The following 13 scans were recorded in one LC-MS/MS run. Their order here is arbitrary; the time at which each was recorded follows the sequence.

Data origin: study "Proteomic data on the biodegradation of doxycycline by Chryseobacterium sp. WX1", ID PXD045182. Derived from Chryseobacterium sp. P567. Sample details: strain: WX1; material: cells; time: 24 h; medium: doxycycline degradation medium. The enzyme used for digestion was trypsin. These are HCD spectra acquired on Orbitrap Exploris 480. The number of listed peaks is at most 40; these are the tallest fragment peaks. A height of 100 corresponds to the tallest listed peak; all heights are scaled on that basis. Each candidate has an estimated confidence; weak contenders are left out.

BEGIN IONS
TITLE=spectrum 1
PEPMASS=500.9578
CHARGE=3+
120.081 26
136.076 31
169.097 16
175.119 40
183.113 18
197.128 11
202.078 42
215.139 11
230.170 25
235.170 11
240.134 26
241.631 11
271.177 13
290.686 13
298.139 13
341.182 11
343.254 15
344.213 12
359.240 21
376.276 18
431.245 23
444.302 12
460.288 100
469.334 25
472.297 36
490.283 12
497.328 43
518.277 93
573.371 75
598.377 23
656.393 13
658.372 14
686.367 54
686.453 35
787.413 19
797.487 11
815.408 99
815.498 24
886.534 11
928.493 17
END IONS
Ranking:
  [TMT6plex]-NSSPAELLTAIR | 99%
Annotation: 169.097: internal-PA, 175.119: y1, 197.128: internal-LT-H2O, 215.139: internal-LT, 230.170: whole tag, 271.177: y2-NH3, 298.139: internal-PAE, 344.213: b1, 359.240: y3, 431.245: b2, 460.288: y4, 490.283: a3, 518.277: b3, 573.371: y5, 658.372: a5, 686.367: b5, 686.453: y6, 787.413: a6, 797.487: y7-H2O, 815.408: b6, 815.498: y7, 886.534: y8, 928.493: b7
RT: 36.8 min

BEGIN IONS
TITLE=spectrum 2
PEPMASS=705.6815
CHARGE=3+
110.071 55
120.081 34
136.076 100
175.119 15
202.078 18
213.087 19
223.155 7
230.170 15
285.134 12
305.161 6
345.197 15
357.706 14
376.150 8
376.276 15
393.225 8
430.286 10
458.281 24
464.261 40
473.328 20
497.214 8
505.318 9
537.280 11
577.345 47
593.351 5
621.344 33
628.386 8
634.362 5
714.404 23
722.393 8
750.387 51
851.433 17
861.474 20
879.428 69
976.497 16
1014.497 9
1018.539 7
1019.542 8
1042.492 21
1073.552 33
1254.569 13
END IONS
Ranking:
  [TMT6plex]-DLYEEYPDFHIAAFR | 99%
Annotation: 110.071: H immonium, 120.081: F immonium, 136.076: Y immonium, 175.119: y1, 213.087: internal-PD, 230.170: whole tag, 285.134: internal-FH, 305.161: y2-NH3, 345.197: b1, 357.706: y6(2+), 376.150: internal-YPD, 393.225: y3, 430.286: a2, 458.281: b2, 464.261: y4, 497.214: internal-PDFH, 537.280: y9(2+), 577.345: y5, 593.351: a3, 621.344: b3, 714.404: y6, 722.393: a4, 750.387: b4, 851.433: a5, 861.474: y7, 879.428: b5, 976.497: y8, 1014.497: a6, 1042.492: b6, 1073.552: y9, 1254.569: b8
RT: 37.9 min

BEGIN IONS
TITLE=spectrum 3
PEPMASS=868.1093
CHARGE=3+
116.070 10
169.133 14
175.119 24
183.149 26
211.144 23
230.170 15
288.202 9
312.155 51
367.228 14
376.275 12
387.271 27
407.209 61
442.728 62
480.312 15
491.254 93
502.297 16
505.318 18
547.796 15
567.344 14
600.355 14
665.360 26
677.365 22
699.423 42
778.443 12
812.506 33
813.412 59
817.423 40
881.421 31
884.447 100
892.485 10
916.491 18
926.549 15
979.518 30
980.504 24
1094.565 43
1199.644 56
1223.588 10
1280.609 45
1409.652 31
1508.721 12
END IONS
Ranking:
  [TMT6plex]-HLSMDAPLVEGEDSNLYDVLR | 99%
Annotation: 175.119: y1, 183.149: internal-PL-CO, 211.144: internal-PL, 230.170: whole tag, 288.202: y2, 367.228: b1, 387.271: y3, 407.209: b5(2+), 442.728: b6(2+), 480.312: b2, 491.254: b7(2+), 502.297: y4, 547.796: b8(2+), 567.344: b3, 665.360: y5, 778.443: y6, 813.412: b5, 884.447: b6, 892.485: y7, 979.518: y8, 1223.588: y10, 1280.609: y11, 1409.652: y12, 1508.721: y13
Apparently also in the isolation window: [TMT6plex]-IEAGVINTGDPVDIVGM[Oxidation]GDEK[TMT6plex], 3+, precursor 868.46. Ions: 376.275: y1, 505.318: y2, 600.355: b4, 677.365: y4, 699.423: b5, 812.506: b6, 881.421: y6, 926.549: b7, 1199.644: b10
RT: 38.5 min

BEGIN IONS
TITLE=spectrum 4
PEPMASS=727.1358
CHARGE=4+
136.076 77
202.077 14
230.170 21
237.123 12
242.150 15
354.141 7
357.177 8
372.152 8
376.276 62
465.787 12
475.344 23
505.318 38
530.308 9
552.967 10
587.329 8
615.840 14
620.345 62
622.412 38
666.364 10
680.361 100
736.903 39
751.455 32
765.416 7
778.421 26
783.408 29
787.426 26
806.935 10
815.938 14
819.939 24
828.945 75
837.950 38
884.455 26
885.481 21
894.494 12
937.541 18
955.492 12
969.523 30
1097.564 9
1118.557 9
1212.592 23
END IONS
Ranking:
  [TMT6plex]-VEK[TMT6plex]DENGEITTIYATYDEK[TMT6plex] | 99%
Annotation: 136.076: Y immonium, 230.170: whole tag, 376.276: y1, 465.787: b4(2+), 505.318: y2, 530.308: b5(2+), 587.329: b6(2+), 615.840: b7(2+), 620.345: y3, 680.361: b8(2+), 736.903: b9(2+), 778.421: b10-H2O(2+), 783.408: y4, 787.426: b10(2+), 828.945: b11-H2O(2+), 837.950: b11(2+), 884.455: y5, 885.481: b12-H2O(2+), 894.494: b12(2+), 955.492: y6, 1118.557: y7
RT: 33.1 min

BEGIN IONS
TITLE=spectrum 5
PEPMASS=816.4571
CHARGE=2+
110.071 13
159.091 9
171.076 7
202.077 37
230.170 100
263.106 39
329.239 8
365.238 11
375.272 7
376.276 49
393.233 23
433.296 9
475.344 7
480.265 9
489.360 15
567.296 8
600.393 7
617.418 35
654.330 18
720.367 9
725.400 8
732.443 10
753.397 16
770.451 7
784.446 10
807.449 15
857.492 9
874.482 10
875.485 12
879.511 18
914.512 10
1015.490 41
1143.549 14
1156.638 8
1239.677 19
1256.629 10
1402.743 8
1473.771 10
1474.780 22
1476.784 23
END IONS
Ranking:
  [TMT6plex]-YSSSVFDQLK[TMT6plex] | 99%
Annotation: 230.170: whole tag, 365.238: a1, 376.276: y1, 393.233: b1, 480.265: b2, 489.360: y2, 567.296: b3, 600.393: y3-NH3, 617.418: y3, 654.330: b4, 725.400: a5, 732.443: y4, 753.397: b5, 807.449: prec-H2O(2+), 879.511: y5, 1015.490: b7, 1143.549: b8, 1239.677: y9, 1256.629: b9
RT: 34.3 min

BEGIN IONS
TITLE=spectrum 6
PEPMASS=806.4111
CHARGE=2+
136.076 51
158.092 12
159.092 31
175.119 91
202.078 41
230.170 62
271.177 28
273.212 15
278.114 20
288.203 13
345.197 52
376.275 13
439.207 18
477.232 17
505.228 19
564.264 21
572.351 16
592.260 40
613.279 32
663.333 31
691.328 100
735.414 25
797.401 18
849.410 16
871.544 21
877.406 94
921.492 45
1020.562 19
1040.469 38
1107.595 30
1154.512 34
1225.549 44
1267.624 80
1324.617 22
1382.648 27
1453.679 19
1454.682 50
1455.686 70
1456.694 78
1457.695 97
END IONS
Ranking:
  [TMT6plex]-DC[Carbamidomethyl]SVWYNAVIR | 99%
Annotation: 136.076: Y immonium, 158.092: y1-NH3, 159.092: W immonium, 175.119: y1, 230.170: whole tag, 271.177: y2-NH3, 278.114: internal-YN, 288.203: y2, 345.197: b1, 477.232: a2, 505.228: b2, 564.264: a3, 572.351: y5, 592.260: b3, 663.333: a4, 691.328: b4, 735.414: y6, 797.401: prec-H2O(2+), 849.410: a5, 877.406: b5, 921.492: y7, 1020.562: y8, 1040.469: b6, 1107.595: y9, 1154.512: b7, 1225.549: b8, 1267.624: y10, 1324.617: b9
RT: 34.7 min

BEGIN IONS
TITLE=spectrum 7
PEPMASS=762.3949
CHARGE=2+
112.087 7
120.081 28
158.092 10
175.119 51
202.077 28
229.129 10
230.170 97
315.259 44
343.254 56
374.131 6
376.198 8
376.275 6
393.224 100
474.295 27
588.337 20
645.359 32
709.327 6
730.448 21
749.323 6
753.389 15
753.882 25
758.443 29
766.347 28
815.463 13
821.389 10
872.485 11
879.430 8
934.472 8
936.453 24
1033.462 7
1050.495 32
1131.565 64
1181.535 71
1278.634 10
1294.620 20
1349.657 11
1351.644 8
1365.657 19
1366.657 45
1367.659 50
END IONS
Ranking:
  [TMT6plex]-IMNGIGGSGDFAR | 99%
Annotation: 112.087: R-NH3 immonium, 120.081: F immonium, 158.092: y1-NH3, 175.119: y1, 229.129: y2-NH3, 230.170: whole tag, 315.259: a1, 343.254: b1, 376.198: y3-NH3, 393.224: y3, 474.295: b2, 588.337: b3, 645.359: b4, 709.327: y7, 730.448: a5, 749.323: y8-NH3, 753.389: prec-H2O(2+), 753.882: prec-NH3(2+), 758.443: b5, 766.347: y8, 815.463: b6, 872.485: b7, 879.430: y9, 936.453: y10, 1033.462: y11-NH3, 1050.495: y11, 1131.565: b10, 1181.535: y12, 1278.634: b11
RT: 30.4 min

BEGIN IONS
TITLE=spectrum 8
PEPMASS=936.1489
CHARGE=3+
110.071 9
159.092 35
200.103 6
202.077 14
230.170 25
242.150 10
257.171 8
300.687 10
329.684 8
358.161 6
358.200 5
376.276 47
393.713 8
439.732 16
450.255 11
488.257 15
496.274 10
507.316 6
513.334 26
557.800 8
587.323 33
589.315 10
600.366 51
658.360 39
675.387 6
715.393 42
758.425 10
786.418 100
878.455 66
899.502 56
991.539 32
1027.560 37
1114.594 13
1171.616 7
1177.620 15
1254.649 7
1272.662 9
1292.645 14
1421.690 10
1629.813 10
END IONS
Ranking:
  [TMT6plex]-EEVAQIQSGTLEDWLYDSHK[TMT6plex] | 99%
Annotation: 110.071: H immonium, 159.092: W immonium, 200.103: internal-AQ, 230.170: whole tag, 242.150: internal-QI, 257.171: y2(2+), 300.687: y3(2+), 358.161: internal-LED, 358.200: y4(2+), 376.276: y1, 439.732: y5(2+), 488.257: b2, 496.274: y6(2+), 513.334: y2, 587.323: b3, 589.315: y7(2+), 600.366: y3, 658.360: b4, 715.393: y4, 758.425: a5, 786.418: b5, 878.455: y5, 899.502: b6, 991.539: y6, 1027.560: b7, 1114.594: b8, 1171.616: b9, 1177.620: y7, 1254.649: b10-H2O, 1272.662: b10, 1292.645: y8, 1421.690: y9, 1629.813: b13
RT: 40.2 min

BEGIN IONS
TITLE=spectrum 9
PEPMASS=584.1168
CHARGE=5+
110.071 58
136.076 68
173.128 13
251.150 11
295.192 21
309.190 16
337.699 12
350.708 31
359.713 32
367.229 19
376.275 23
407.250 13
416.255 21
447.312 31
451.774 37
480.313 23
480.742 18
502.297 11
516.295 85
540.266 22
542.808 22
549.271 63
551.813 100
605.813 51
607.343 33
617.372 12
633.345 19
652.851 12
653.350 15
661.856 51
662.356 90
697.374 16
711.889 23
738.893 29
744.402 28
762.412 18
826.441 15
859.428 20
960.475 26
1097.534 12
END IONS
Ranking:
  [TMT6plex]-HIHTLAEAYGATVILHTDHC[Carbamidomethyl]AK[TMT6plex] | 99%
Annotation: 110.071: H immonium, 136.076: Y immonium, 251.150: internal-IH, 309.190: b3(2+), 350.708: b4-H2O(2+), 359.713: b4(2+), 367.229: b1, 376.275: y1, 407.250: b5-H2O(2+), 416.255: b5(2+), 447.312: y2, 451.774: b6(2+), 480.313: b2, 480.742: y6(2+), 516.295: b7(2+), 540.266: y7-H2O(2+), 542.808: b8-H2O(2+), 549.271: y7(2+), 551.813: b8(2+), 605.813: y8(2+), 607.343: y3, 617.372: b3, 633.345: b9(2+), 652.851: b10-H2O(2+), 653.350: y9-H2O(2+), 661.856: b10(2+), 662.356: y9(2+), 697.374: b11(2+), 711.889: y10(2+), 738.893: b12-H2O(2+), 744.402: y4, 762.412: y11(2+), 826.441: y13(2+), 859.428: y5, 960.475: y6, 1097.534: y7
RT: 29.7 min

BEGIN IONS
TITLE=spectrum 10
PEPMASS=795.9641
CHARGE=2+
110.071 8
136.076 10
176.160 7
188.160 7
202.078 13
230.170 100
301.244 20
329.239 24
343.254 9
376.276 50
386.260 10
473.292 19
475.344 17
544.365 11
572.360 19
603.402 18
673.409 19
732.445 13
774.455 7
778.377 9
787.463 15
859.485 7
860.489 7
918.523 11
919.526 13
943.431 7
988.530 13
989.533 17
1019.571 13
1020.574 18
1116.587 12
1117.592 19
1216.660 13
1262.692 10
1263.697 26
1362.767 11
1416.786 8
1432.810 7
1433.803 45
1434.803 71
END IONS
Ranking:
  [TMT6plex]-VGSVTWEQVK[TMT6plex] | 99%
Annotation: 230.170: whole tag, 301.244: a1, 329.239: b1, 376.276: y1, 386.260: b2, 473.292: b3, 475.344: y2, 544.365: a4, 572.360: b4, 603.402: y3, 673.409: b5, 732.445: y4, 859.485: b6, 860.489: b6 iso1, 918.523: y5, 988.530: b7, 1019.571: y6, 1116.587: b8, 1262.692: y9
RT: 31.8 min

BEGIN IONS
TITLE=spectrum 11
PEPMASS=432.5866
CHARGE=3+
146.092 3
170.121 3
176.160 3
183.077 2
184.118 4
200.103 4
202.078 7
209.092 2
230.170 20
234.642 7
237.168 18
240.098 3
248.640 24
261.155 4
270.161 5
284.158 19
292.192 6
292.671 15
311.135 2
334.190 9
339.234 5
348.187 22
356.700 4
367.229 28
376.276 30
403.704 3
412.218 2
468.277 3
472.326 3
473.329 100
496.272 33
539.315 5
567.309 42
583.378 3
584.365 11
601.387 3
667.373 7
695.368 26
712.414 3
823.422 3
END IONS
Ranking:
  [TMT6plex]-HEAQQPK[TMT6plex] | 99%
Annotation: 184.118: b1(2+), 200.103: internal-AQ, 230.170: whole tag, 237.168: y2(2+), 248.640: b2(2+), 284.158: b3(2+), 339.234: a1, 348.187: b4(2+), 367.229: b1, 376.276: y1, 403.704: b5-NH3(2+), 412.218: b5(2+), 468.277: a2, 473.329: y2, 496.272: b2, 539.315: a3, 567.309: b3, 583.378: y3-H2O, 584.365: y3-NH3, 601.387: y3, 667.373: a4, 695.368: b4, 712.414: y4-NH3, 823.422: b5
RT: 8.9 min

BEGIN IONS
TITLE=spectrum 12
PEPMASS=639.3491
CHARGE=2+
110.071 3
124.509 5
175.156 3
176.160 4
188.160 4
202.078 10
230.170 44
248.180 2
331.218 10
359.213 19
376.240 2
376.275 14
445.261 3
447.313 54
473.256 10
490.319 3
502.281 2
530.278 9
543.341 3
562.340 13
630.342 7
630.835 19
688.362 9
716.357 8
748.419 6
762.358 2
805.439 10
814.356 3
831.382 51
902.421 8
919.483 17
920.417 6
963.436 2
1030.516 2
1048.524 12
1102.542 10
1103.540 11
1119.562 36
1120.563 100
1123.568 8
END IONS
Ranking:
  [TMT6plex]-ENGWDAK[TMT6plex] | 99%
Annotation: 230.170: whole tag, 331.218: a1, 359.213: b1, 376.275: y1, 445.261: a2, 447.313: y2, 473.256: b2, 502.281: a3, 530.278: b3, 562.340: y3, 630.342: prec-H2O(2+), 630.835: prec-NH3(2+), 688.362: a4, 716.357: b4, 748.419: y4, 805.439: y5, 814.356: b5-NH3, 831.382: b5, 902.421: b6, 919.483: y6
RT: 21.8 min

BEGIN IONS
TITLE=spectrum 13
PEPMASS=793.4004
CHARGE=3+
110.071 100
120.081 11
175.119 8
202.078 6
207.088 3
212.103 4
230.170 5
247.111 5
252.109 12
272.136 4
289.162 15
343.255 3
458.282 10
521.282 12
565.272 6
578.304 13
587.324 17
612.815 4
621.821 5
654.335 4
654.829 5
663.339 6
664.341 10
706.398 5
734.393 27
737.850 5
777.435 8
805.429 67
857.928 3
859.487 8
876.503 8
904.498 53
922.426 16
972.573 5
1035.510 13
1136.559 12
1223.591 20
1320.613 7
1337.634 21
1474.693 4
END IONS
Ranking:
  [TMT6plex]-LDEFAVHNSTLEEVFENR | 99%
Annotation: 110.071: H immonium, 120.081: F immonium, 175.119: y1, 230.170: whole tag, 252.109: internal-HN, 272.136: y2-NH3, 289.162: y2, 343.255: b1, 458.282: b2, 521.282: b7(2+), 565.272: y4, 578.304: b8(2+), 587.324: b3, 612.815: b9-H2O(2+), 621.821: b9(2+), 663.339: b10-H2O(2+), 664.341: y5, 706.398: a4, 734.393: b4, 737.850: y12(2+), 777.435: a5, 805.429: b5, 857.928: b13(2+), 876.503: a6, 904.498: b6, 922.426: y7, 1035.510: y8, 1136.559: y9, 1223.591: y10, 1320.613: y11-NH3, 1337.634: y11, 1474.693: y12
RT: 39.6 min